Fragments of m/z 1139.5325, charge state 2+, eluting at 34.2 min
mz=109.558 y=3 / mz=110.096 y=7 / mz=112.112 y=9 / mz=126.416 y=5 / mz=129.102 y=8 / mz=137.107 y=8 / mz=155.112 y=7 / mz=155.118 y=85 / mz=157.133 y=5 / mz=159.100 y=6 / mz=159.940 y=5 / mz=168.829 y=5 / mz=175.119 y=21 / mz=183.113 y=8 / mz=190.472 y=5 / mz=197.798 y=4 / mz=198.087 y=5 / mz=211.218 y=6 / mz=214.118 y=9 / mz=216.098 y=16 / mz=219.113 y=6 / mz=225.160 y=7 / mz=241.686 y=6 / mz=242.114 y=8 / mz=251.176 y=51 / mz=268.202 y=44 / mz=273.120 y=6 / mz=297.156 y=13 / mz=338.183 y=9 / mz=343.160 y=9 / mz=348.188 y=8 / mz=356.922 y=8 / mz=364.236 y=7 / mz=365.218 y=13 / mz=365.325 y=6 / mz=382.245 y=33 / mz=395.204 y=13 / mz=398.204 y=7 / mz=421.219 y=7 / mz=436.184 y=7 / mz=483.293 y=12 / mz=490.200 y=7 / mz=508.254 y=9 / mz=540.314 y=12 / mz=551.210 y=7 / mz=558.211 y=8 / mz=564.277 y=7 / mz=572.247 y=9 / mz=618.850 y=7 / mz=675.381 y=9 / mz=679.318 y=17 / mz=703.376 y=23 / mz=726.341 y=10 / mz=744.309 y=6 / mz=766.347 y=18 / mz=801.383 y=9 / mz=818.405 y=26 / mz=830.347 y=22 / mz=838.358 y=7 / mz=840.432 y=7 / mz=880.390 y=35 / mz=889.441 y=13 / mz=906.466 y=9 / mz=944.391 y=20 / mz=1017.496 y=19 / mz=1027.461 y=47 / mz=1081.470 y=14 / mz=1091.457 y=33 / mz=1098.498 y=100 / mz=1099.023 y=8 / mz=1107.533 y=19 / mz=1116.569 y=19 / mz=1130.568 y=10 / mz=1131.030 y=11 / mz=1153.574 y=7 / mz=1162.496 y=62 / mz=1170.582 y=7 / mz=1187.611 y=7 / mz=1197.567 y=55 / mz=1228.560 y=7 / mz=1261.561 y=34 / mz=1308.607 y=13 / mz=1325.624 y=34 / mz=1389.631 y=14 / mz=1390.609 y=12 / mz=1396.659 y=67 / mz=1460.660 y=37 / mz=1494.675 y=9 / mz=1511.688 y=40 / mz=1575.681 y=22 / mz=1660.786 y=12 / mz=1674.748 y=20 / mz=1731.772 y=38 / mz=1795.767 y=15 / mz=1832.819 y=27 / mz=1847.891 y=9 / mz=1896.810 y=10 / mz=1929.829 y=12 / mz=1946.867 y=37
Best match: [Delta:H(2)C(2)]-LKNTGYDAQVAFNSGNSM[Oxidation]YR
ID confidence: 85%
Runners-up: none found
Modified residues: an acetaldehyde adduct on the N-terminus and oxidation on M18; Calculated mass: 2277.0484 Da; Matched intensity: 71%; Bonds covered: 15 of 19; Measured neutral mass: 2277.050 Da; Stretches of unproven order: L1-K2, S14-N16, S17-M18
Peak labels:
* 112.112 = a(1)
* 175.119 = y(1)
* 251.176 = b(2)-NH3
* 268.202 = b(2)
* 273.120 = int NTG
* 338.183 = y(2)
* 364.236 = b(3)-H2O
* 365.218 = b(3)-NH3
* 382.245 = b(3)
* 421.219 = y(3)-CH4SO
* 436.184 = int NTGY
* 483.293 = b(4)
* 508.254 = y(4)-CH4SO
* 540.314 = b(5)
* 572.247 = y(4)
* 675.381 = a(6)
* 679.318 = y(6)-CH4SO
* 703.376 = b(6)
* 766.347 = y(7)-CH4SO
* 801.383 = b(7)-NH3
* 818.405 = b(7)
* 830.347 = y(7)
* 880.390 = y(8)-CH4SO
* 889.441 = b(8)
* 944.391 = y(8)
* 1017.496 = b(9)
* 1027.461 = y(9)-CH4SO
* 1091.457 = y(9)
* 1098.498 = y(10)-CH4SO
* 1107.533 = parent-CH4SO++
* 1116.569 = b(10)
* 1162.496 = y(10)
* 1170.582 = b(11)-NH3
* 1187.611 = b(11)
* 1197.567 = y(11)-CH4SO
* 1261.561 = y(11)
* 1325.624 = y(12)-CH4SO
* 1389.631 = y(12)
* 1396.659 = y(13)-CH4SO
* 1460.660 = y(13)
* 1511.688 = y(14)-CH4SO
* 1575.681 = y(14)
* 1674.748 = y(15)-CH4SO
* 1731.772 = y(16)-CH4SO
* 1795.767 = y(16)
* 1832.819 = y(17)-CH4SO
* 1896.810 = y(17)
* 1946.867 = y(18)-CH4SO

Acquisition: The sample is from Prevotella intermedia ATCC 25611 = DSM 20706. Protease for the digest: trypsin. Measured on Orbitrap Fusion Lumos.